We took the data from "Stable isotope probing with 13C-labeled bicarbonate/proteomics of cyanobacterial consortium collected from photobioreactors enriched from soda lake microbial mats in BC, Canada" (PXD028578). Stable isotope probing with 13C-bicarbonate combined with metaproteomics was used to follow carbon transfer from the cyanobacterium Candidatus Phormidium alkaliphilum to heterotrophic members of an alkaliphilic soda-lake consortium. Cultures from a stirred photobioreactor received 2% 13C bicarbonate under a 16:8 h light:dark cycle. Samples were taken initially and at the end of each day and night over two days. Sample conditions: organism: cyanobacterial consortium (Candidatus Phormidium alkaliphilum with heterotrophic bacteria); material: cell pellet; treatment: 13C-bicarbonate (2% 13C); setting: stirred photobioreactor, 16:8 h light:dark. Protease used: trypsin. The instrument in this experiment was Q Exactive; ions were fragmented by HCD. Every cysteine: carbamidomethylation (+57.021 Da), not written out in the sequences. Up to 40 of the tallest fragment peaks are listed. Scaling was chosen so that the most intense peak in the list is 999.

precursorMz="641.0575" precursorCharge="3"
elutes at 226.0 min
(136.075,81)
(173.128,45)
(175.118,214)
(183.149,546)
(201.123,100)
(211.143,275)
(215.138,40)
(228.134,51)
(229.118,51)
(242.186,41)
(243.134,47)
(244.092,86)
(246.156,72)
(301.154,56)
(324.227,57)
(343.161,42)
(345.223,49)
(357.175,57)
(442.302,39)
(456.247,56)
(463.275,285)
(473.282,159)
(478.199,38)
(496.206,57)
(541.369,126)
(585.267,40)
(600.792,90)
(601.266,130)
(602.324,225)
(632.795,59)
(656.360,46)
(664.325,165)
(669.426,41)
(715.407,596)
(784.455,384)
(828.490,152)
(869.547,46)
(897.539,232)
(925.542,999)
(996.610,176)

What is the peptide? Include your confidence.
KISLVQDLVPILEQVAR, probability 99%

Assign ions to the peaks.
175.12 is y1 | 246.16 is y2 | 345.22 is y3 | 473.28 is y4 | 602.32 is y5 | 715.41 is y6 | 828.49 is y7 | 925.54 is y8 | 463.28 is y8^2+ | 242.19 is b2 | 442.30 is b4 | 541.37 is b5 | 669.43 is b6 | 784.46 is b7 | 897.54 is b8 | 996.61 is b9 | 869.55 is a8 | 173.13 is internal IS-28 | 183.15 is internal PI-28 | 201.12 is internal IS | 211.14 is internal PI | 215.14 is internal LE-28 | 228.13 is internal VQ | 229.12 is internal DL | 243.13 is internal LE | 244.09 is internal QD | 324.23 is internal PIL | 343.16 is internal VQD | 357.18 is internal QDL | 456.25 is internal LVQD

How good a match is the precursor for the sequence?
Using the theoretical m/z of 641.0542, one obtains an error of +5.1 ppm.

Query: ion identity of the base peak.
At m/z 925.542 the ion is y8, which denotes the last 8 residues (PILEQVAR), charge 1+.

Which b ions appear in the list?
b2, b4, b5, b6, b7, b8 and b9.

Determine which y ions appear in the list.
y1, y2, y3, y4, y5, y6, y7 and y8.